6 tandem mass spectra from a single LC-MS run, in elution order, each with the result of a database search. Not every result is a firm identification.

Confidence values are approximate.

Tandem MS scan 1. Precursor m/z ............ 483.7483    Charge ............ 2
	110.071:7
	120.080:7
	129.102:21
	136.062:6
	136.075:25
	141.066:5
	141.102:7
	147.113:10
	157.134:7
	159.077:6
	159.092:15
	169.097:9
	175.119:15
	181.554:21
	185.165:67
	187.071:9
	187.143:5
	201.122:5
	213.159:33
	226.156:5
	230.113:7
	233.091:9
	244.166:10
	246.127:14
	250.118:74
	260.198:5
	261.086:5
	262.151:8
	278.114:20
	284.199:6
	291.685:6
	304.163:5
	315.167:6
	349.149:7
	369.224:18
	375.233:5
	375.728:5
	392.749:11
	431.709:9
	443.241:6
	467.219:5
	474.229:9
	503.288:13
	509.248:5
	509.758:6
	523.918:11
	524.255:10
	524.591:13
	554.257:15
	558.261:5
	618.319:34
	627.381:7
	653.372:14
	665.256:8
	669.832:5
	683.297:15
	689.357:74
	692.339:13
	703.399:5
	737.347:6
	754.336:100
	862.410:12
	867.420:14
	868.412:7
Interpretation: VLAESYER (near certain, 99%)
Modified residues: none; Elemental formula: C42H67N11O15; Bonds covered: 6 of 7; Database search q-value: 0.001; From protein: Cytoplasmic aconitate hydratase (Aco1, P28271); Position in protein: 795-802; Species: Mus musculus; Peptide ends: one end was not made by the enzyme
Peak assignments: 175.119 [y1]; 304.163 [y2]; 554.257 [y4]; 683.297 [y5]; 754.336 [y6]; 867.420 [y7]; 213.159 [b2]; 284.199 [b3]; 185.165 [a2]; 136.075 [Imm-Y]

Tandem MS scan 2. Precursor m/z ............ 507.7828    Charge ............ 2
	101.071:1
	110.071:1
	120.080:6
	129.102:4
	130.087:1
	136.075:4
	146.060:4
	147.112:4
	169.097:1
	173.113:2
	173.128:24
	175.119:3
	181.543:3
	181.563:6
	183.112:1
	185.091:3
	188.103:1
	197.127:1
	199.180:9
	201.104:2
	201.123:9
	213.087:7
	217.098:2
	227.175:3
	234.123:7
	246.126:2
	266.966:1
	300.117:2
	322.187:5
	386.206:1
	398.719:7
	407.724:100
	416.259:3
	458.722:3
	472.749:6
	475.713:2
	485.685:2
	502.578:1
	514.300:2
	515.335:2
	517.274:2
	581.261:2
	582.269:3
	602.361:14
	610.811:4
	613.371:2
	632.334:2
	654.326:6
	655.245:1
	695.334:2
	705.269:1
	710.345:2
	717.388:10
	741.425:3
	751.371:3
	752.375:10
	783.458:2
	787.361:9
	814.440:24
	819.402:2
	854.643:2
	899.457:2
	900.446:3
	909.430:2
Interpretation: SLPDSVQIR (near certain, 99%)
Modified residues: none; Elemental formula: C43H75N13O15; Bonds covered: 6 of 8; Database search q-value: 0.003; From protein: Eukaryotic translation initiation factor 6 (Eif6, O55135); Position in protein: 87-95; Species: Mus musculus; Peptide ends: one end was not made by the enzyme
Peak assignments: 175.119 [y1]; 416.259 [y3]; 515.335 [y4]; 602.361 [y5]; 717.388 [y6]; 814.440 [y7]; 407.724 [y7++]; 201.123 [b2]; 398.719 [y7-H2O++]; 183.112 [b2-H2O]; 173.128 [a2]; 185.091 [int(PD-CO)]; 213.087 [int(PD)]; 300.117 [int(PDS)]; 101.071 [Imm-Q]

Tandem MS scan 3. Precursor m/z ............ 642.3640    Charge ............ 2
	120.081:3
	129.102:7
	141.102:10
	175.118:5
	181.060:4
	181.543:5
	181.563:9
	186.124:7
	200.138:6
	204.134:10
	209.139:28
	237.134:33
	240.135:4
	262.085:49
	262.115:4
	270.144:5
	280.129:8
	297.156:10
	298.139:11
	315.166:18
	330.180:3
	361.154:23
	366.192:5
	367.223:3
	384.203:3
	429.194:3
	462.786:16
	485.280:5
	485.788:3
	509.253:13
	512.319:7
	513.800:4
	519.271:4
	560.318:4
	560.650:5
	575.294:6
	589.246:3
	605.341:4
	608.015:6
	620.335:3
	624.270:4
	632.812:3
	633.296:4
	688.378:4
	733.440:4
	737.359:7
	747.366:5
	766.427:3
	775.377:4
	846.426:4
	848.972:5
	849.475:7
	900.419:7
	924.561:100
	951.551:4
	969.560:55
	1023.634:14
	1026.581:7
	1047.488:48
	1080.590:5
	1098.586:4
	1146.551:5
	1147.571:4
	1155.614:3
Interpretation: K[Carbamidomethyl]EPALLELEGK (toss-up, 50%) or KE[Carbamidomethyl]PALLELEGK (long shot, 30%) or [Carbamidomethyl]-KEPALLELEGK (long shot, 10%)
The fragments leave the site open.
From protein: Adenylyl cyclase-associated protein 1 (Cap1, P40124); Position in protein: 316-326; Species: Mus musculus
Peak assignments, assuming the first: 204.134 [y2]; 575.294 [y5]; 688.378 [y6]; 969.560 [y9]; 485.280 [y9++]; 1098.586 [y10]; 315.166 [b2]; 951.551 [b8]; 1080.590 [b9]; 129.102 [y1-H2O]; 186.124 [y2-H2O]; 297.156 [b2-H2O]; 298.139 [b2-NH3]

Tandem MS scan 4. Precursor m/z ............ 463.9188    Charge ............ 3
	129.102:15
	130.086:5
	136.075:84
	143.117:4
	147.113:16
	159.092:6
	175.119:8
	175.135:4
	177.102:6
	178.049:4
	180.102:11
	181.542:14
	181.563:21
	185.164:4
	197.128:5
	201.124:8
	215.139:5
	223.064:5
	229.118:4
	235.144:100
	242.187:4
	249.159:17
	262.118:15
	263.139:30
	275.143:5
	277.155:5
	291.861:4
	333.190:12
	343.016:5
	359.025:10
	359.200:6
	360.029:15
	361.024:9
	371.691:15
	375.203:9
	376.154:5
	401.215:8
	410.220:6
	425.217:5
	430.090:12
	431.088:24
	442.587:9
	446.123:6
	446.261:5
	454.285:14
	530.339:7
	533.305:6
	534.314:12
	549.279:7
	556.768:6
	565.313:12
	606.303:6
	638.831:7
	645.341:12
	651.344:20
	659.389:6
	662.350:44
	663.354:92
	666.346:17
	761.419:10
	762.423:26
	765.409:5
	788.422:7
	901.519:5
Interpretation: LM[Oxidation]DLLEEGLK[Carbamidomethyl]R (long shot, 35%)
Peak assignments: 175.119 [y1]; 530.339 [y4]; 659.389 [y5]; 788.422 [y6]; 901.519 [y7]; 565.313 [y9++]; 638.831 [y10++]; 376.154 [b3]; 197.128 [b2-CH4SO]; 442.587 [parent-CH4SO+++]

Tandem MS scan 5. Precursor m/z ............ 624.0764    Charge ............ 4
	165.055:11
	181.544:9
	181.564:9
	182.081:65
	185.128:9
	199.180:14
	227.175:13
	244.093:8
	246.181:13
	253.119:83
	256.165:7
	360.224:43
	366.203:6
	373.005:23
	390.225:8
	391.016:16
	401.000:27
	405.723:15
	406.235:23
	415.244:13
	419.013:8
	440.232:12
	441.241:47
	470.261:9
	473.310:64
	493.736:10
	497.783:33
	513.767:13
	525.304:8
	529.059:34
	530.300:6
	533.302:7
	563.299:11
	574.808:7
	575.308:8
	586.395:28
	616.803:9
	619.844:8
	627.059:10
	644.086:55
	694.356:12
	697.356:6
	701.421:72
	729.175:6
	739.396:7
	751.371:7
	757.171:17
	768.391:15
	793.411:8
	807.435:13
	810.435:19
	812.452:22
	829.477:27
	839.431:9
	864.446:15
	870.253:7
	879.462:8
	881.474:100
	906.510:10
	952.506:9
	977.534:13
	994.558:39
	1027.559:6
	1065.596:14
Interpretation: not identified

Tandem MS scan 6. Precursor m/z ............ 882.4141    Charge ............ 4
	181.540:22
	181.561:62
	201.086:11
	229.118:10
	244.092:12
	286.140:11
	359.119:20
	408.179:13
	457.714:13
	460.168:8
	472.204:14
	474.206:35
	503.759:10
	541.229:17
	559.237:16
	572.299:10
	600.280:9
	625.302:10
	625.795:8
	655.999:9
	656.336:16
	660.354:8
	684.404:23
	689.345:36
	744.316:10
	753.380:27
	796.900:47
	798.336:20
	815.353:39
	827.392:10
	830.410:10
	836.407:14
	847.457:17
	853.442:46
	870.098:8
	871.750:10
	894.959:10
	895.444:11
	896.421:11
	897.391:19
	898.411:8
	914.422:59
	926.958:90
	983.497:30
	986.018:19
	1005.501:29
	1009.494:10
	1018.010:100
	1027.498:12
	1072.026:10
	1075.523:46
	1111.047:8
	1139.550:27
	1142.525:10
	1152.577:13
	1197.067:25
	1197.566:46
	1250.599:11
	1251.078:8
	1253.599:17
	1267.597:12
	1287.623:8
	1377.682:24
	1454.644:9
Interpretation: unknown

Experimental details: The sample was sourced from Mus musculus. The sample was digested using trypsin. Spectra were recorded on LTQ Orbitrap Elite using HCD fragmentation.